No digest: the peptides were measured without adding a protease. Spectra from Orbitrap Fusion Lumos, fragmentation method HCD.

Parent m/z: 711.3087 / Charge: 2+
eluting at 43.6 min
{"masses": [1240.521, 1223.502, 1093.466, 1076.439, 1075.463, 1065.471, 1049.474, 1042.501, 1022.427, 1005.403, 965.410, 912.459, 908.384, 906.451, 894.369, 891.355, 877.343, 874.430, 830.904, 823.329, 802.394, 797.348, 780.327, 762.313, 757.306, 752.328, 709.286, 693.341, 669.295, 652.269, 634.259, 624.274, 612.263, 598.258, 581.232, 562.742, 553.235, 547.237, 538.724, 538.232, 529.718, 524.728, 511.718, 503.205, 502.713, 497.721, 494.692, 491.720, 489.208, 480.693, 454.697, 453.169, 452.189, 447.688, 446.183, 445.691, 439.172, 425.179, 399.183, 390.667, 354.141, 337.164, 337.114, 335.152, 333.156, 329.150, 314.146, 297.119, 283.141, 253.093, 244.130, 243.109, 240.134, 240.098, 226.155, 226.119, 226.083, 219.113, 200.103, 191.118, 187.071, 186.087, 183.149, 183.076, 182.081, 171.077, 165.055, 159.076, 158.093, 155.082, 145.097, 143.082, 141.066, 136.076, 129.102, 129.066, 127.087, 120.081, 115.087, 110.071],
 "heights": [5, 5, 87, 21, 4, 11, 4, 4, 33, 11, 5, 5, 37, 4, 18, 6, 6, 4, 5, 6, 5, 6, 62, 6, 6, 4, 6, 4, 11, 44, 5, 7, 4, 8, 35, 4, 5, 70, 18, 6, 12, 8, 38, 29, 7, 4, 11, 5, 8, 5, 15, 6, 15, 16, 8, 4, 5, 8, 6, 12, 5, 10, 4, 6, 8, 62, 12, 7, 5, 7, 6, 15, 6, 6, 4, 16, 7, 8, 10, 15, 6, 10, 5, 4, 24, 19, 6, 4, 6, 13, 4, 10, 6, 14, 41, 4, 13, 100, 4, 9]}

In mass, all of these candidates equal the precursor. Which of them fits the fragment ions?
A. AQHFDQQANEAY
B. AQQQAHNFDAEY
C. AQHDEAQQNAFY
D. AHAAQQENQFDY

C - AQHDEAQQNAFY.

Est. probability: 99%
Matched peaks:
120.081 Imm-F
1093.466 b10
547.237 b10 2+
329.150 y2
780.327 b7
652.269 b6
511.718 b9 2+
908.384 b8
581.232 b5
1022.427 b9
503.205 b9-NH3 2+
182.081 y1
1076.439 b10-NH3
538.724 b10-NH3 2+
454.697 b8 2+
191.118 internal AF-CO
452.189 b4
243.109 internal QN
136.076 Imm-Y
314.146 internal QNA
390.667 b7 2+
1065.471 a10
1005.403 b9-NH3
200.103 b2
337.164 b3
186.087 internal NA
110.071 Imm-H
333.156 internal NAF
446.183 b8-NH3 2+
219.113 internal AF
624.274 a6
253.093 internal HD
502.713 b9-H2O 2+
762.313 b7-H2O
158.093 internal NA-CO
453.169 internal HDEA
538.232 b10-H2O 2+
891.355 b8-NH3
1223.502 b11-NH3
634.259 b6-H2O
553.235 a5
752.328 a7
183.076 b2-NH3
445.691 b8-H2O 2+
612.263 b11-NH3 2+
1075.463 b10-H2O